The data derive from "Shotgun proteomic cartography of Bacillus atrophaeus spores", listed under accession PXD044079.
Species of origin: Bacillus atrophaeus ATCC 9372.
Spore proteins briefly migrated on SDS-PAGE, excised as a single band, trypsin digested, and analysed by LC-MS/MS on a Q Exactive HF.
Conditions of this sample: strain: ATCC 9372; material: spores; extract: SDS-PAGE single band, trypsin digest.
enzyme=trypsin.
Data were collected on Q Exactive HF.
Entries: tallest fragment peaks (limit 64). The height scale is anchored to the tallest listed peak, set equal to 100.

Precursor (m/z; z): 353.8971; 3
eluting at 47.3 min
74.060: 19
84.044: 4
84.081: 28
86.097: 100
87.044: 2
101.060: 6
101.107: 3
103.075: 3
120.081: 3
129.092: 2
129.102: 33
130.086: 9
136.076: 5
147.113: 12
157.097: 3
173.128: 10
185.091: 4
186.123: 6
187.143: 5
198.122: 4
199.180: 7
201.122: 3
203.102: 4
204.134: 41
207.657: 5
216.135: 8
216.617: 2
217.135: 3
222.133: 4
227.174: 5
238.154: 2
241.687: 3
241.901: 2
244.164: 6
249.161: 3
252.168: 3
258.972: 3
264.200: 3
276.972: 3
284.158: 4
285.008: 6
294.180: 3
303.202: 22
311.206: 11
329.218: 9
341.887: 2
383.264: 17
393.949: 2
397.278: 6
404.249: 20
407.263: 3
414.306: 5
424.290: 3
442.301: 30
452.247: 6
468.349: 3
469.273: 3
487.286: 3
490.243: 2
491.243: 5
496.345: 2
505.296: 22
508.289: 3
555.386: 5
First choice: SKLLITTVGK
Confidence in the match: confident
PTMs: none | Theoretical neutral mass: 1058.6699 Da | Bonds covered: 8 of 9 | Species: Bacillus atrophaeus | Order taken from the database: S1-K2
Marked peaks: {"y1": 147.11, "y1^2": 74.06, "y2": 204.13, "y3": 303.20, "y4": 404.25, "y5": 505.30, "b2": 216.14, "b3": 329.22, "b4": 442.30, "b5": 555.39, "y1-H2O": 129.10, "y1-NH3": 130.09, "y2-H2O": 186.12, "y5-H2O": 487.29, "b2-H2O": 198.12, "b3-H2O": 311.21, "b4-H2O": 424.29, "a4": 414.31, "internal VG": 157.10, "internal TV-CO": 173.13, "internal TT-H2O": 185.09, "internal LL-CO": 199.18, "internal TV": 201.12, "internal TT": 203.10, "internal LL": 227.17, "imm(K-NH3)": 84.08, "imm(L/I)": 86.10, "imm(K)": 101.11}